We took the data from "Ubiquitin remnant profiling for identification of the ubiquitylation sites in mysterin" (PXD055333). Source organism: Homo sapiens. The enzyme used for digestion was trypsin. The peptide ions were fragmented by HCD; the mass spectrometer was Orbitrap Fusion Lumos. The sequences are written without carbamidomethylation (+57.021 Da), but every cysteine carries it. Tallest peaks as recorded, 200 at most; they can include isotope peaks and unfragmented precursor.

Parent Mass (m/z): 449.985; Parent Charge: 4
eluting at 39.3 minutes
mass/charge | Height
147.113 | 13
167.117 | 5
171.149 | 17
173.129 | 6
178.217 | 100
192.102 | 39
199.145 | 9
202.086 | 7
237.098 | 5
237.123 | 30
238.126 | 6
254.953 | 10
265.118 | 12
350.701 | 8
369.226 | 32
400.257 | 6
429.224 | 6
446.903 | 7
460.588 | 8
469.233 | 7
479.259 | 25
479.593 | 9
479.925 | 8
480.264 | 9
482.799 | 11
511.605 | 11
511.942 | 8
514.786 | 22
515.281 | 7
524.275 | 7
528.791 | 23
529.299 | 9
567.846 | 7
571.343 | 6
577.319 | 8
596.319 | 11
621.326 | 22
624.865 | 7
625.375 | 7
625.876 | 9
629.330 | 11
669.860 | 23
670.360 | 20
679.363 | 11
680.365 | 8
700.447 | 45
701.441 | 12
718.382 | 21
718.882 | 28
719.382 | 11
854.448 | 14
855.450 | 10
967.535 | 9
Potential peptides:
1. YTPPPHHIGK[GG]GEPRP - 0.99
Mods: a diglycine remnant of ubiquitin on K10 | Elemental formula: C81H121N25O22 | Calculated mass: 1795.9118 Da | Explained intensity: 43% | Bond coverage: 7 of 14 | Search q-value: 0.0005 | Source protein: NADH dehydrogenase [ubiquinone] iron-sulfur protein 5 (NDUFS5, O43920) | Order taken from the database: Y1-T2, G9-E12, P13-P15
Ions assigned: 369.23 is y3 | 237.12 is a2 | 718.88 is y12++ iso1 | 479.26 is y12+++ | 669.86 is y11++ | 621.33 is y10++ | 718.38 is y12++ | 670.36 is y11++ iso1 | 854.45 is y7 | 265.12 is b2 | 719.38 is y12++ iso2 | 679.36 is int(PPPHHI) | 511.61 is y13+++ | 855.45 is y7 iso1 | 479.59 is y12+++ iso1 | 967.54 is y8 | 511.94 is y13+++ iso1 | 680.37 is int(PPPHHI) iso1 | 479.93 is y12+++ iso2 | 469.23 is int(PPHH) | 446.90 is y11+++ | 429.22 is int(PPPH) | 238.13 is a2 iso1